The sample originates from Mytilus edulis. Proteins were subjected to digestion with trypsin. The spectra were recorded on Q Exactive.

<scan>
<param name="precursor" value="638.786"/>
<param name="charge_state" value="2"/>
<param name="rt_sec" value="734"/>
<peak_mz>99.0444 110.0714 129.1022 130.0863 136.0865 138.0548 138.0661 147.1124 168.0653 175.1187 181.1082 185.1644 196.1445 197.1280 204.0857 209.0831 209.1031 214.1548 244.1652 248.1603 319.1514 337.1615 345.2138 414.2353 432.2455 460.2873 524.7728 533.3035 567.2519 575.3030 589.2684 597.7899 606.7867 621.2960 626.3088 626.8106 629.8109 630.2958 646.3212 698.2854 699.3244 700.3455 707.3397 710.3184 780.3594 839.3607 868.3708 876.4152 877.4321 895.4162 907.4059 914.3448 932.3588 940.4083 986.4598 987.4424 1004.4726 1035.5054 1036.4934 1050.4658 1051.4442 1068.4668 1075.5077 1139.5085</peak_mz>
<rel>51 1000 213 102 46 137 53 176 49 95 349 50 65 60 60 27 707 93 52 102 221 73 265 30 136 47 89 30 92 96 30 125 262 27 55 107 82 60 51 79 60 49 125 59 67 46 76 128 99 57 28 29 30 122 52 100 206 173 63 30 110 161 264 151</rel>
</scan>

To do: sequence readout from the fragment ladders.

With a charge of 2+, the precursor at m/z 638.786 amounts to 1275.557 Da as a neutral molecule.

y ions: C-terminus first, starting mass water plus a proton (19.018):
y1 147.1124: +128.0946 = K
y2 248.1603: +101.0479 = T
y3 345.2138: +97.0535 = P
y4 432.2455: +87.0317 = S
y6 710.3184: +278.0729 = maybe D + Y, or M + M(+15.99); order not shown
y7 839.3607: +129.0423 = E
y8 940.4083: +101.0476 = T
y9 1068.4668: +128.0585 = Q
y10 1139.5085: +71.0417 = A
The whole peptide (MH+) lies 137.06 above the last y ion, matching H

b series, read from the N-terminus, starting from a proton (1.007):
b2 209.1031: +208.0958 = maybe A + H; order not shown
b3 337.1615: +128.0584 = Q
b5 567.2519: +230.0904 = maybe E + T, or M + V; order not shown
b6 698.2854: +131.0335 = M
b8 932.3588: +234.0734 = maybe M(+15.99) + S; order not shown
The whole peptide (MH+ - H2O) lies 326.20 above the last b ion, matching a gap (residues unknown)

Between the cleavages of b 698.2854 and y 432.2455, by the precursor mass: 147.04 = M(+15.99)

Match: HAQTEMM[Oxidation]SPTK, calculated mass 1275.559 Da.

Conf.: good
Other possibilities: HAQTEM[Oxidation]MSPTK - speculative
Peak identities (best match): 110.0714 (Imm-H), 129.1022 (y1-H2O), 130.0863 (y1-NH3), 147.1124 (y1), 181.1082 (a2), 209.1031 (b2), 248.1603 (y2), 319.1514 (b3-H2O), 337.1615 (b3), 345.2138 (y3), 414.2353 (y4-H2O), 432.2455 (y4), 567.2519 (b5), 606.7867 (parent-CH4SO(2+)), 646.3212 (y6-CH4SO), 698.2854 (b6), 710.3184 (y6), 839.3607 (y7), 876.4152 (y8-CH4SO), 914.3448 (b8-H2O), 932.3588 (b8), 940.4083 (y8), 1004.4726 (y9-CH4SO), 1050.4658 (y9-H2O), 1051.4442 (y9-NH3), 1068.4668 (y9), 1075.5077 (y10-CH4SO), 1139.5085 (y10)